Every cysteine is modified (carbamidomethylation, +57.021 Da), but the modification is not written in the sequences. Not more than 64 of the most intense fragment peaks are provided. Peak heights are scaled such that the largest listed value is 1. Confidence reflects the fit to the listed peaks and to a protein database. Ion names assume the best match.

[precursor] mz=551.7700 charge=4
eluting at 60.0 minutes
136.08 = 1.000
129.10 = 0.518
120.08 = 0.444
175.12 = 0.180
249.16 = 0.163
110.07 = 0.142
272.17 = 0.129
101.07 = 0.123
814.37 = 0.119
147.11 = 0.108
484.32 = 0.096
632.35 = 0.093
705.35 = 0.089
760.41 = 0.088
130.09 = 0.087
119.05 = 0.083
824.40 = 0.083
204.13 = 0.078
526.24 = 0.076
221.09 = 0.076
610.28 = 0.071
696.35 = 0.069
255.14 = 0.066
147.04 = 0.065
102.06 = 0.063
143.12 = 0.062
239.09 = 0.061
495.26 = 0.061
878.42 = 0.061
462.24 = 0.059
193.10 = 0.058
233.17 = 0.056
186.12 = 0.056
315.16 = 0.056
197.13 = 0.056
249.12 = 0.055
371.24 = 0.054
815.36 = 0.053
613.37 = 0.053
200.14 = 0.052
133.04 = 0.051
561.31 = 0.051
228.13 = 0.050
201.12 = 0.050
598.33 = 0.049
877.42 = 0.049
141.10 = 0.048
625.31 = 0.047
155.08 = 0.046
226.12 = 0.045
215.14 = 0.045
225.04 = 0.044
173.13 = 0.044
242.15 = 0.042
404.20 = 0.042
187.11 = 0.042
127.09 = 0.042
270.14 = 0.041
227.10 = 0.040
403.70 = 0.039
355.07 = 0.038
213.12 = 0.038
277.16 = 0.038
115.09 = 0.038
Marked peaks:
m/z 147.11: y1
m/z 204.13: y2
m/z 495.26: y4
m/z 610.28: y5
m/z 814.37: y7
m/z 129.10: y1-H2O
m/z 130.09: y1-NH3
m/z 186.12: y2-H2O
m/z 187.11: y2-NH3
m/z 315.16: y3-NH3
m/z 193.10: a2
m/z 228.13: internal AVG
m/z 101.07: imm Q
m/z 120.08: imm F
m/z 136.08: imm Y
Proposed sequence: YGVQ(deam)ADRVDKSAVGFDYQGK [80%]; or YGVQADRVDKSAVGFDYQGK isolated at M+1 [5%]
Source protein: Src substrate cortactin (CTTN, Q14247); Residues: 162-181; Species: Homo sapiens; Neutral mass: 2203.051 Da

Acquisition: The sample is from Homo sapiens. Sample details: material: primary fibroblasts; treatment: interleukin 1-beta; extract: cytoplasmic fraction; method: Q Exactive, data-dependent, label-free. Digestion: trypsin. The method of fragmentation was HCD.